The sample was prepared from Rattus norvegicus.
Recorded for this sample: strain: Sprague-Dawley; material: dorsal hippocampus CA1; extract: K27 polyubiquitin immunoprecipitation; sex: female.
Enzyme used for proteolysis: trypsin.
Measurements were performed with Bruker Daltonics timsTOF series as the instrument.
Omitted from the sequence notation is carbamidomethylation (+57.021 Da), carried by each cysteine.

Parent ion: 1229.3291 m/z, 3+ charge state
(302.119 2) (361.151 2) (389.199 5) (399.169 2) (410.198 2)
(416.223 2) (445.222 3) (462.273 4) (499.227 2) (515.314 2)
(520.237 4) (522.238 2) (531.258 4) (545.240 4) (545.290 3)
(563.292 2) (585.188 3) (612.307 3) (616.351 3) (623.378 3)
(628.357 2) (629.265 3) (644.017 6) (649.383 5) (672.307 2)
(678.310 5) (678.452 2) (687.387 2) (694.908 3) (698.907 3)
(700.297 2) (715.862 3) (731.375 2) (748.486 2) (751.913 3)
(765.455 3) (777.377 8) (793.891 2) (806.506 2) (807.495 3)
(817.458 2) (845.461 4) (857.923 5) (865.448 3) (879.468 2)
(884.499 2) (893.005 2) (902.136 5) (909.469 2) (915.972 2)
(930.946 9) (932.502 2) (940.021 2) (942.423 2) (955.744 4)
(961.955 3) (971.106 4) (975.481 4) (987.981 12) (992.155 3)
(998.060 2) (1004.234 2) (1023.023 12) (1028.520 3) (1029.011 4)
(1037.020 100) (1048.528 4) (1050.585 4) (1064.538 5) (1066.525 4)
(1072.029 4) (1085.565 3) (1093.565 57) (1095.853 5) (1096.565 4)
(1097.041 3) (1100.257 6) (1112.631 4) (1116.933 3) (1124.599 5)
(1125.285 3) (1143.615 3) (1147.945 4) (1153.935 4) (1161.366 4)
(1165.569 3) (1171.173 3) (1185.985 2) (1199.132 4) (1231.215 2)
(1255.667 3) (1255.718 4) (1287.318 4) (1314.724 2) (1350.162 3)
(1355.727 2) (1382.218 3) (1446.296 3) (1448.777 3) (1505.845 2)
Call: YFSFPGELLMRMLQM(ox)LVLPLIISSLVTGMAALD [speculative] or YFSFPGELLM(ox)RMLQMLVLPLIISSLVTGMAALD [speculative] or YFSFPGELLMRM(ox)LQMLVLPLIISSLVTGMAALD [speculative]
Fragment ions for the leading candidate: 389.199 y(4) | 520.237 y(5) | 678.310 y(7) | 777.377 y(8) | 1064.538 y(11) | 545.240 b(4) | 930.946 b(15)²⁺ | 1037.020 b(17)²⁺ | 1093.565 b(18)²⁺ | 1028.520 b(17)-NH3²⁺ | 1446.296 b(25)-H2O²⁺ | 361.151 int. TGMA